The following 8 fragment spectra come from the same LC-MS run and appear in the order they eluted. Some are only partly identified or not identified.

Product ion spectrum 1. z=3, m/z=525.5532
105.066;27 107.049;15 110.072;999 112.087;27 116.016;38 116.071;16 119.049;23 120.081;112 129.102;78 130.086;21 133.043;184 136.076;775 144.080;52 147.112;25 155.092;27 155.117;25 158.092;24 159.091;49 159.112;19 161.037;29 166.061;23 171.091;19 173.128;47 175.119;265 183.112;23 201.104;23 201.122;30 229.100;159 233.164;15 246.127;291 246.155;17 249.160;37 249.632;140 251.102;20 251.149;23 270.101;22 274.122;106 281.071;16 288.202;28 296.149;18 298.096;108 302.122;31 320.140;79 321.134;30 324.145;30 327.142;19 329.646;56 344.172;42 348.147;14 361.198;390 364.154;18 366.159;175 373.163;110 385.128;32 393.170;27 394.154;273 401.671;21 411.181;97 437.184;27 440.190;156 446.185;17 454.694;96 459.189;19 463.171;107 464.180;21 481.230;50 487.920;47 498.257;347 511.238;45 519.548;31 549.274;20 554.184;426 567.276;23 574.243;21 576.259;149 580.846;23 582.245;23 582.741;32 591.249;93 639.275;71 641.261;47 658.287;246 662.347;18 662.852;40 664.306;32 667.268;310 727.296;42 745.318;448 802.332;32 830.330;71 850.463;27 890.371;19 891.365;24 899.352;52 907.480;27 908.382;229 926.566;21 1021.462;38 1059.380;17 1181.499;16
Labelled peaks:
- 110.072: imm(H)
- 112.087: imm(R-NH3)
- 116.016: a1
- 133.043: imm(C(cam))
- 136.076: imm(Y)
- 158.092: y1-NH3
- 159.091: imm(W)
- 175.119: y1
- 229.100: a2
- 246.127: int. C[Carbamidomethyl]L-CO
- 249.632: y3++
- 251.102: int. YS
- 251.149: int. LH
- 270.101: int. HC[Carbamidomethyl]-CO
- 274.122: int. C[Carbamidomethyl]L
- 296.149: int. HW-CO
- 298.096: int. HC[Carbamidomethyl]
- 321.134: y4-NH3++
- 324.145: int. HW
- 329.646: y4++
- 344.172: y2-NH3
- 361.198: y2
- 364.154: y5-H2O++
- 366.159: a3
- 373.163: y5++
- 385.128: int. SC[Carbamidomethyl]H
- 394.154: b3
- 411.181: int. LHC[Carbamidomethyl]
- 437.184: int. C[Carbamidomethyl]LY
- 440.190: y9+++
- 446.185: y6-NH3++
- 454.694: y6++
- 459.189: b7++
- 481.230: y3-NH3
- 498.257: y3
- 511.238: y7++
- 519.548: parent-H2O+++
- 554.184: b4
- 574.243: int. HC[Carbamidomethyl]LY
- 582.245: y8-H2O++
- 582.741: y8-NH3++
- 591.249: y8++
- 639.275: a5
- 641.261: y4-NH3
- 658.287: y4
- 667.268: b5
- 745.318: y5
- 802.332: a6
- 830.330: b6
- 890.371: y6-H2O
- 899.352: b7-H2O
- 908.382: y6
- 1021.462: y7
- 1059.380: b8-H2O
- 1181.499: y8
Likeliest peptide: C[Pyro-carbamidomethyl]LHC[Carbamidomethyl]LYSC[Carbamidomethyl]HWR (prob. 70%)

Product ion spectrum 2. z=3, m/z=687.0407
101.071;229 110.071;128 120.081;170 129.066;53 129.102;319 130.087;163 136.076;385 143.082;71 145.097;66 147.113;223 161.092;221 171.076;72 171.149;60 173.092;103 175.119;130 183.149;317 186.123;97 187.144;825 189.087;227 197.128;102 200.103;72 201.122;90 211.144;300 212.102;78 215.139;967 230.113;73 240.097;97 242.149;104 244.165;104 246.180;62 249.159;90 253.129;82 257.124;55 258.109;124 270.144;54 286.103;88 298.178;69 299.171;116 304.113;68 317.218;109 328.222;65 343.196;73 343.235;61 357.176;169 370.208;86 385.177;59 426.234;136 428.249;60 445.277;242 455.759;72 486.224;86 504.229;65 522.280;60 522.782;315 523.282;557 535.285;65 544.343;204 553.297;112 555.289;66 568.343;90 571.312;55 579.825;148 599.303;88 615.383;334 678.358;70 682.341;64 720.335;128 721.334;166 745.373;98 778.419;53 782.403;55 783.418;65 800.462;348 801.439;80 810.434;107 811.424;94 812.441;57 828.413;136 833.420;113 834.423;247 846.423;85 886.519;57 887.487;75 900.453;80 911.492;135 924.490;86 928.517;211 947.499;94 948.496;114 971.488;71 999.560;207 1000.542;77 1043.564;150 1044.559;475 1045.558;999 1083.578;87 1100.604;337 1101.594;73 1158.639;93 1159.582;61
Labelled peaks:
- 101.071: imm(Q)
- 129.102: y1-H2O
- 130.087: y1-NH3
- 147.113: y1
- 161.092: a2
- 171.076: b2-H2O
- 189.087: b2
- 242.149: int. AAV
- 246.180: y2
- 257.124: int. NAA
- 286.103: b3-H2O
- 299.171: int. AVQ
- 304.113: b3
- 317.218: y3
- 343.196: int. TLQ
- 370.208: int. AAVQ
- 428.249: y4-NH3
- 445.277: y4
- 486.224: b5-H2O
- 504.229: b5
- 544.343: y5
- 599.303: b6-H2O
- 615.383: y6
- 745.373: b7
- 800.462: y8
- 828.413: b8-H2O
- 846.423: b8
- 911.492: y9-NH3
- 928.517: y9
- 999.560: y10
- 1083.578: y11-NH3
- 1100.604: y11
Likeliest peptide: TSS[Formyl]VTLQTITAQNAAVQAVK (prob. 50%) / TSSVT[Formyl]LQTITAQNAAVQAVK (prob. 35%)
The doubt is over which residue is modified.
Protein's organism: Mus musculus

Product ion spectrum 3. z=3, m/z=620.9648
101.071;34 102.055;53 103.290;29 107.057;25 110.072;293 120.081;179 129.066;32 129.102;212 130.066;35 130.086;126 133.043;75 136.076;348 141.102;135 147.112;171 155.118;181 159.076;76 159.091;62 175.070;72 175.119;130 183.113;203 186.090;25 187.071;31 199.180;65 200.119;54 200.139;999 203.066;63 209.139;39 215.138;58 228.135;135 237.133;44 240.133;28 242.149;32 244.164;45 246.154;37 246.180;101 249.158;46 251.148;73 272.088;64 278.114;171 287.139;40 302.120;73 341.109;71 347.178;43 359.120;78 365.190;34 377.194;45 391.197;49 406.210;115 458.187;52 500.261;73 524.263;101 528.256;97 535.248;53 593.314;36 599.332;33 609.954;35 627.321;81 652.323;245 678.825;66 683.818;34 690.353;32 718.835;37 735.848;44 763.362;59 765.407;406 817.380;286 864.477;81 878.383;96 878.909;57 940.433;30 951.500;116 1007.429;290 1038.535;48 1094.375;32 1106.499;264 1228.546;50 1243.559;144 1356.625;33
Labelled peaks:
- 102.055: imm(E)
- 110.072: imm(H)
- 129.102: y1-H2O
- 130.086: y1-NH3
- 133.043: imm(C(cam))
- 136.076: imm(Y)
- 147.112: y1
- 200.139: a2
- 209.139: int. HV-CO
- 228.135: b2
- 237.133: int. HV
- 246.180: y2
- 251.148: int. IH
- 278.114: int. YN
- 365.190: int. NIH
- 391.197: b3
- 406.210: y3
- 528.256: int. YNIH
- 535.248: y4
- 678.825: y11++
- 735.848: y12++
- 763.362: y6
- 817.380: y13++
- 878.383: y7
- 1007.429: y8
- 1106.499: y9
- 1243.559: y10
- 1356.625: y11
Likeliest peptide: NIYNIHVEDS[Formyl]LEC[Carbamidomethyl]VK (prob. 90%)
Modified residues: formylation on S10 and carbamidomethylation on C13 | Monoisotopic mass: 1859.8724 Da | Protein's organism: Mus musculus

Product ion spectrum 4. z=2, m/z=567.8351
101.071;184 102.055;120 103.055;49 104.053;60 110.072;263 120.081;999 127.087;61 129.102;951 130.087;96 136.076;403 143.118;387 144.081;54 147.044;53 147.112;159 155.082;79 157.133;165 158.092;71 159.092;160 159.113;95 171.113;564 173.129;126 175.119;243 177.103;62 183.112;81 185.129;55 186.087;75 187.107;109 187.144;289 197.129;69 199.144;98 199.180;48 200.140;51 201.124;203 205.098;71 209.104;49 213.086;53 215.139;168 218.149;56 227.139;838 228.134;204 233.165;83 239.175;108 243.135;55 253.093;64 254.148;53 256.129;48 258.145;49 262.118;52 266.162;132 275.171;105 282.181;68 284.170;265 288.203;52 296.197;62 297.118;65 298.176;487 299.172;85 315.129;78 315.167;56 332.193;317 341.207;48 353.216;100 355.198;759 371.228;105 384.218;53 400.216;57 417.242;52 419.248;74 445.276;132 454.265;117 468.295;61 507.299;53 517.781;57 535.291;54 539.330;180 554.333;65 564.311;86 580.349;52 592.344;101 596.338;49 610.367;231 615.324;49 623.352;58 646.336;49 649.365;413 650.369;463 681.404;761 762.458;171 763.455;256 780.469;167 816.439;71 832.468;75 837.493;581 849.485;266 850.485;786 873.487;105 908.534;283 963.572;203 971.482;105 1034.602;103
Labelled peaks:
- 110.072: imm(H)
- 129.102: y1-H2O
- 130.087: y1-NH3
- 147.112: y1
- 199.144: a2
- 227.139: b2
- 228.134: int. VAG
- 266.162: y2-H2O
- 284.170: y2
- 298.176: b3
- 299.172: int. AGVA
- 341.207: y7++
- 355.198: b4
- 419.248: y9++
- 454.265: b5
- 468.295: y4
- 507.299: b6-H2O
- 539.330: y5
- 596.338: b7
- 610.367: y6
- 649.365: b8-H2O
- 681.404: y7
- 762.458: b9-H2O
- 763.455: y8-NH3
- 780.469: b9
- 837.493: y9
- 908.534: y10
Likeliest peptide: [Formyl]-VVAGVAAALAHK (prob. 90%)
Modified residues: formylation on the N-terminus | Monoisotopic mass: 1133.6557 Da

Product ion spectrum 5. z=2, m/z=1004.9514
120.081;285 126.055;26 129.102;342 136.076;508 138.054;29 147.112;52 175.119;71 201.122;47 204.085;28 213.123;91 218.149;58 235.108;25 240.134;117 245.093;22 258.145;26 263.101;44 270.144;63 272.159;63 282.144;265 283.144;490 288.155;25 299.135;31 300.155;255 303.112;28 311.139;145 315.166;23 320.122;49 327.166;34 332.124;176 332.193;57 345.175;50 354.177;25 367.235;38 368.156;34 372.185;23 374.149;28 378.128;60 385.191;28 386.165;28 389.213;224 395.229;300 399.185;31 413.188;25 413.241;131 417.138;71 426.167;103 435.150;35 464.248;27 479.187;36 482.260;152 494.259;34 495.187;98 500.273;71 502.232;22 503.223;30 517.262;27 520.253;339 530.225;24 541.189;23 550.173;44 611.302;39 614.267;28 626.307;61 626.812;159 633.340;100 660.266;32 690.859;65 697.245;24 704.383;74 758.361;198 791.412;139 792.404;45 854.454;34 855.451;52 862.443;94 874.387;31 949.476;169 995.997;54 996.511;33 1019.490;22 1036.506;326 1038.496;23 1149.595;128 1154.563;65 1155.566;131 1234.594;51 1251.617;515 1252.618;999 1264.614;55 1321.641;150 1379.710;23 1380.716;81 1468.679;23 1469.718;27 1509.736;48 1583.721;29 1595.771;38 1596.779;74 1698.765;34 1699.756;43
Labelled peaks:
- 120.081: imm(F)
- 129.102: y1-H2O
- 136.076: imm(Y)
- 147.112: y1
- 201.122: y2-NH3
- 218.149: y2
- 270.144: int. LSS-H2O
- 272.159: int. SAI
- 283.144: a2
- 288.155: int. LSS
- 303.112: int. MGN
- 311.139: b2
- 315.166: y3-NH3
- 320.122: int. S[Formyl]FG
- 332.193: y3
- 372.185: y4-NH3
- 374.149: int. MGNA
- 378.128: int. FDS[Formyl]
- 389.213: y4
- 426.167: b3
- 435.150: int. DS[Formyl]FG
- 503.223: y5-NH3
- 520.253: y5
- 541.189: b4
- 633.340: y6
- 704.383: y7
- 791.412: y8
- 862.443: y9
- 949.476: y10
- 1019.490: y11-NH3
- 1036.506: y11
- 1149.595: y12
- 1264.614: y13
- 1321.641: y14
- 1583.721: y16
- 1698.765: y17
- 1699.756: y17 isotope
Likeliest peptide: YFDS[Formyl]FGDLSSASAIMGNAK (prob. 85%)
Modified residues: formylation on S4 | Monoisotopic mass: 2007.8884 Da

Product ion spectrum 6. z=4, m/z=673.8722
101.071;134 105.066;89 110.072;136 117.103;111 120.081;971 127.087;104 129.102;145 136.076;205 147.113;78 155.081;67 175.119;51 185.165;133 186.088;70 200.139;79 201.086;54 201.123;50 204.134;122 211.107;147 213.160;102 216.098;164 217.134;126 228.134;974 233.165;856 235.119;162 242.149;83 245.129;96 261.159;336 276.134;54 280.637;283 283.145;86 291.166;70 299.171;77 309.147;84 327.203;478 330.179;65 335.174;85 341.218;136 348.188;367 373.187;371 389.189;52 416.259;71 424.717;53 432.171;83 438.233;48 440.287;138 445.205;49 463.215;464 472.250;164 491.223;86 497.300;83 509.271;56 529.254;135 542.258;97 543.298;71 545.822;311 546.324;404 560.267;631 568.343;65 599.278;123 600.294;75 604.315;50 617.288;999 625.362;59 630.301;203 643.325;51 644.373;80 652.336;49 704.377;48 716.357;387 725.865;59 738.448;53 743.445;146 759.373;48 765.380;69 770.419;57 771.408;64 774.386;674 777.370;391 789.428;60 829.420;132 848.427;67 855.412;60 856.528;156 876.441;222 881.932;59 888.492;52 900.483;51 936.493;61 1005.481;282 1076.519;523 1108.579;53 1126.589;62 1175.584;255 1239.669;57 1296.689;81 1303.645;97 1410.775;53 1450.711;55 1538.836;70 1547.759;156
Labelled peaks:
- 101.071: imm(Q)
- 110.072: imm(H)
- 120.081: imm(F)
- 127.087: int. PG-CO
- 129.102: y1-H2O
- 147.113: y1
- 155.081: int. PG
- 185.165: int. VL-CO
- 186.088: int. QG
- 200.139: a2
- 201.123: int. TV
- 204.134: y2
- 211.107: b2-NH3
- 213.160: int. VL
- 228.134: b2
- 235.119: int. HP
- 242.149: int. LQ
- 280.637: y6++
- 291.166: y3
- 299.171: int. LQG
- 309.147: y7++
- 327.203: b3
- 330.179: y4-H2O
- 341.218: int. QVL
- 348.188: y4
- 440.287: b4
- 445.205: y5-H2O
- 463.215: y5
- 542.258: y6-H2O
- 560.267: y6
- 568.343: b5
- 599.278: y7-H2O
- 617.288: y7
- 625.362: b6
- 716.357: y8
- 738.448: b7
- 789.428: y24+++
- 888.492: b17-NH3++
- 900.483: y10
Likeliest peptide: VQVLQGLTFTLHPGTVTALVGPN[Deamidated]GSGK (prob. 98%)
Modified residues: deamidation on N23 | Monoisotopic mass: 2691.4596 Da | Protein's organism: Mus musculus

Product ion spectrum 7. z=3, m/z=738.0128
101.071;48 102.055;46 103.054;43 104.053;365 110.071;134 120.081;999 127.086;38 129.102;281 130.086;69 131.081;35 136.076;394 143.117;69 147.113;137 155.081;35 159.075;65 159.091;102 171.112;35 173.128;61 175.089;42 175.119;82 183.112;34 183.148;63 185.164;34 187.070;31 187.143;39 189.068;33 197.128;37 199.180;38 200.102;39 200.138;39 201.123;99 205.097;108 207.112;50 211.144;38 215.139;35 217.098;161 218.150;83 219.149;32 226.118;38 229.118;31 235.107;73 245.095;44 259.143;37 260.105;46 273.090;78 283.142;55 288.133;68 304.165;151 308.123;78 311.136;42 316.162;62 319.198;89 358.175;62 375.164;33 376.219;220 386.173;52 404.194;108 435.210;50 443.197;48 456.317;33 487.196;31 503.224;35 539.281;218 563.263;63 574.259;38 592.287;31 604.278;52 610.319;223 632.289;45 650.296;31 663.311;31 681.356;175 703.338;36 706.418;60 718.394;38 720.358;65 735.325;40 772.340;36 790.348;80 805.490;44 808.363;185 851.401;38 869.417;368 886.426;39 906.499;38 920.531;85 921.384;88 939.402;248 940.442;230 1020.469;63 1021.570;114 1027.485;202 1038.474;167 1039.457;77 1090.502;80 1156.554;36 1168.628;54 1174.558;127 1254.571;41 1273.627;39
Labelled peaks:
- 104.053: imm(M)
- 120.081: imm(F)
- 129.102: y1-H2O
- 130.086: y1-NH3
- 131.081: int. AS-CO
- 136.076: imm(Y)
- 147.113: y1
- 159.075: int. AS
- 189.068: int. MG
- 200.102: int. GAA
- 200.138: y2-H2O
- 201.123: y2-NH3
- 205.097: b2
- 207.112: int. FS-CO
- 217.098: int. FS-H2O
- 218.150: y2
- 235.107: int. FS
- 260.105: int. MGA
- 304.165: b3
- 319.198: y3
- 376.219: y4
- 435.210: b4
- 539.281: y5
- 563.263: b6
- 610.319: y6
- 632.289: b7-H2O
- 650.296: b7
- 681.356: y7
- 790.348: b9-H2O
- 808.363: b9
- 851.401: y9-H2O
- 869.417: y9
- 939.402: b10
- 1020.469: b11-H2O
- 1027.485: y11
- 1038.474: b11
- 1156.554: y12-H2O
- 1174.558: y12
- 1254.571: b13-H2O
- 1273.627: y13
Likeliest peptide: FGVMGASSAMVFSAMGAAYGTAK (prob. 99%)
Modified residues: none | Monoisotopic mass: 2211.0163 Da

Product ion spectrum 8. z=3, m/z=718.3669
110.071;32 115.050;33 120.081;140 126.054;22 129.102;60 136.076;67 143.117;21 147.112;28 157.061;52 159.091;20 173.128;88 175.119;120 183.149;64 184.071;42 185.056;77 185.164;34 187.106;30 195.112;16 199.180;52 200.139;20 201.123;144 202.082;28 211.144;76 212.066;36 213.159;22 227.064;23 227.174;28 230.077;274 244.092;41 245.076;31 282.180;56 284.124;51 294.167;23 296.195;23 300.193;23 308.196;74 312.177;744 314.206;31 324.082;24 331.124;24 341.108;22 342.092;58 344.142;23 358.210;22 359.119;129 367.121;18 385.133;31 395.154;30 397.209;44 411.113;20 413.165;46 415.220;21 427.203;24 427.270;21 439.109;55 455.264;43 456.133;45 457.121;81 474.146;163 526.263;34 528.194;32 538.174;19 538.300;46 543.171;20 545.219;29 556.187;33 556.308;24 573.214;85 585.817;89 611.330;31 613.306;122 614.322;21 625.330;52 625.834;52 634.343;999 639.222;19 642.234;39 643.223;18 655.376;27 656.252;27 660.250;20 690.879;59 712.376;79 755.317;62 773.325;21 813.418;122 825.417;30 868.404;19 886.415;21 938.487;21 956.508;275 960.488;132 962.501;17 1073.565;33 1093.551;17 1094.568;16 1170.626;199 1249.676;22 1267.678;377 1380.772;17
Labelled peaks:
- 110.071: imm(H)
- 120.081: imm(F)
- 173.128: int. SI-CO
- 175.119: y1
- 183.149: int. IP-CO
- 187.106: int. VS
- 195.112: int. PP
- 199.180: int. II-CO
- 201.123: int. SI
- 202.082: a2
- 211.144: int. IP
- 212.066: b2-H2O
- 227.064: int. N[Deamidated]E-H2O
- 227.174: int. II
- 230.077: b2
- 245.076: int. N[Deamidated]E
- 282.180: int. VSI-H2O
- 294.167: y2-H2O
- 296.195: int. SII-H2O
- 300.193: int. VSI
- 308.196: int. IPP
- 312.177: y2
- 314.206: int. SII
- 331.124: a3
- 341.108: b3-H2O
- 342.092: b3-NH3
- 344.142: int. EDV
- 358.210: int. PLF
- 359.119: b3
- 415.220: int. DVSI
- 427.203: y3
- 455.264: int. PPLF
- 456.133: b4-H2O
- 457.121: b4-NH3
- 474.146: b4
- 545.219: a5
- 556.187: b5-NH3
- 556.308: int. PPLFT
- 573.214: b5
- 585.817: y10++
- 613.306: y5
- 625.834: y11-NH3++
- 634.343: y11++
- 642.234: b6-H2O
- 643.223: b6-NH3
- 655.376: int. PPLFTV
- 660.250: b6
- 690.879: y12++
- 712.376: y6
- 755.317: b7-H2O
- 773.325: b7
- 813.418: y7
- 868.404: b8-H2O
- 886.415: b8
- 960.488: y8
- 1073.565: y9
- 1170.626: y10
- 1249.676: y11-H2O
- 1267.678: y11
- 1380.772: y12
Likeliest peptide: NN[Deamidated]EDVSIIPPLFTVSVDHR (prob. 85%) / N[Deamidated]NEDVSIIPPLFTVSVDHR (prob. 10%)
The doubt is over which residue is modified.
Modified residues: deamidation on N2 | Monoisotopic mass: 2152.0800 Da | Protein's organism: Mus musculus

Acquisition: Material from Mus musculus was analysed. Experimental condition: genotype: wild type; material: spleen; extract: integral membrane fraction (carbonate-extracted); time: adult. Digestion enzyme: trypsin.